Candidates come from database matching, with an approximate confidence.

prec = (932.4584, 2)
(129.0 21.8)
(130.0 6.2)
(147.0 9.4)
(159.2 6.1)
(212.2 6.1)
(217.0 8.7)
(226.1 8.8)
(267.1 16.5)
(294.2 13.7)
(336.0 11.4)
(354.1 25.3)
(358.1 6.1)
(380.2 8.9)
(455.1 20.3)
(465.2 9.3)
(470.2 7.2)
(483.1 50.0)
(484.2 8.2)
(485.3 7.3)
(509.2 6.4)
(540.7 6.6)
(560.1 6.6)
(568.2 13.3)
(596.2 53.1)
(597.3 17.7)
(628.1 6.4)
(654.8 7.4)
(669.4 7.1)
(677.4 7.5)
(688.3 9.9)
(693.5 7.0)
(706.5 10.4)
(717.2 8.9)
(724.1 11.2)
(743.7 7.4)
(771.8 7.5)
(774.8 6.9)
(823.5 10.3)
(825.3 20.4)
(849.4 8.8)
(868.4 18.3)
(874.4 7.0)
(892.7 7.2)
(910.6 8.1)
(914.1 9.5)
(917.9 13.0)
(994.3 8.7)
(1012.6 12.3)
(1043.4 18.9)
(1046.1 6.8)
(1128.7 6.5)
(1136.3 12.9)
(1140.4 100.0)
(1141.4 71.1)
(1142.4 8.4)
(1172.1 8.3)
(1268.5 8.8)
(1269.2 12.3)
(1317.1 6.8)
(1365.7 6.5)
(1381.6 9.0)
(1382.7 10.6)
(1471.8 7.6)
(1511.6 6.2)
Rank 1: SEHELKPPFSTWMFK
Est. probability: 99%
Alternatives: none found
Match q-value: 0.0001
Peak identities:
(129.0 21.8) "y1-18"
(130.0 6.2) "n/a"
(147.0 9.4) "y1"
(159.2 6.1) "n/a"
(212.2 6.1) "n/a"
(217.0 8.7) "b2"
(226.1 8.8) "n/a"
(267.1 16.5) "n/a"
(294.2 13.7) "y2"
(336.0 11.4) "b3-18"
(354.1 25.3) "b3"
(358.1 6.1) "n/a"
(380.2 8.9) "n/a"
(455.1 20.3) "a4"
(465.2 9.3) "n/a"
(470.2 7.2) "n/a"
(483.1 50.0) "b4"
(484.2 8.2) "b4 13C"
(485.3 7.3) "n/a"
(509.2 6.4) "n/a"
(540.7 6.6) "n/a"
(560.1 6.6) "n/a"
(568.2 13.3) "a5"
(596.2 53.1) "b5"
(597.3 17.7) "b5 13C"
(628.1 6.4) "n/a"
(654.8 7.4) "n/a"
(669.4 7.1) "n/a"
(677.4 7.5) "n/a"
(688.3 9.9) "n/a"
(693.5 7.0) "n/a"
(706.5 10.4) "n/a"
(717.2 8.9) "n/a"
(724.1 11.2) "b6"
(743.7 7.4) "n/a"
(771.8 7.5) "n/a"
(774.8 6.9) "n/a"
(823.5 10.3) "n/a"
(825.3 20.4) "n/a"
(849.4 8.8) "n/a"
(868.4 18.3) "n/a"
(874.4 7.0) "n/a"
(892.7 7.2) "n/a"
(910.6 8.1) "n/a"
(914.1 9.5) "n/a"
(917.9 13.0) "n/a"
(994.3 8.7) "n/a"
(1012.6 12.3) "n/a"
(1043.4 18.9) "y8"
(1046.1 6.8) "n/a"
(1128.7 6.5) "n/a"
(1136.3 12.9) "n/a"
(1140.4 100.0) "y9"
(1141.4 71.1) "y9 13C"
(1142.4 8.4) "n/a"
(1172.1 8.3) "n/a"
(1268.5 8.8) "y10"
(1269.2 12.3) "n/a"
(1317.1 6.8) "n/a"
(1365.7 6.5) "n/a"
(1381.6 9.0) "y11"
(1382.7 10.6) "n/a"
(1471.8 7.6) "n/a"
(1511.6 6.2) "n/a"

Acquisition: Source species: Xenopus laevis. Sample details: material: egg extract; extract: biotinylated H3.3 N-terminal tail peptide pull-down, streptavidin beads. The protease here was trypsin. Tandem mass spectra were obtained on Orbitrap Fusion by means of HCD fragmentation. Fragments were measured at unit resolution, so match them within 0.5 m/z.